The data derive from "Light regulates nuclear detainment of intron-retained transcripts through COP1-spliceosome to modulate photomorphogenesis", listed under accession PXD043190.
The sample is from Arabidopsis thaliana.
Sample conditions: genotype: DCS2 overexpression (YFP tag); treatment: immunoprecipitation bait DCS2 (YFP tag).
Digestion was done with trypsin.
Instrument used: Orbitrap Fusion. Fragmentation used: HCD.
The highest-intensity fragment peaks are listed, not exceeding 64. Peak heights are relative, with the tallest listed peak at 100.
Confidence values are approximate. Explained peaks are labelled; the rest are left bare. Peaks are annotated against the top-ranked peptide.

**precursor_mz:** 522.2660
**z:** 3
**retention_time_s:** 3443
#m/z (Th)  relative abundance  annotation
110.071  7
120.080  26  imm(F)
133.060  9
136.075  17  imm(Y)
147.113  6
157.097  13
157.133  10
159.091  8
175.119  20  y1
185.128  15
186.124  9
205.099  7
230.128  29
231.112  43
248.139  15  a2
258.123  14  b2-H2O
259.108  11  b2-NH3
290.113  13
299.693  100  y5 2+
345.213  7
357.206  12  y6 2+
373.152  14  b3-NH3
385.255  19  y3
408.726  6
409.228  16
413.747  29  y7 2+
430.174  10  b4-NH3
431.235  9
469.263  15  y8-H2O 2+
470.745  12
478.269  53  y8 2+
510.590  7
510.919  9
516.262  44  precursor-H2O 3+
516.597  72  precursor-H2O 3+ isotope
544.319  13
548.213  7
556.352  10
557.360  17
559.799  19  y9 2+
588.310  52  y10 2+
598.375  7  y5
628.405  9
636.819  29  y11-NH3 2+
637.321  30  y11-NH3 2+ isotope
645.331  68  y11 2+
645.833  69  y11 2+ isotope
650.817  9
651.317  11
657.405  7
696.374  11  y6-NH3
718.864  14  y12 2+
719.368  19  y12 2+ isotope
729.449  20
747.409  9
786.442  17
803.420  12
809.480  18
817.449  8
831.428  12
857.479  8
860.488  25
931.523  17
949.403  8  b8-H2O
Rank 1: QFNGYELDGRPLR [confident, 99%]
Formula: C69H105N21O21 | Monoisotopic mass: 1563.7794 Da | Error: -2.1 ppm | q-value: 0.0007 | Precursor neutral mass: 1563.776 Da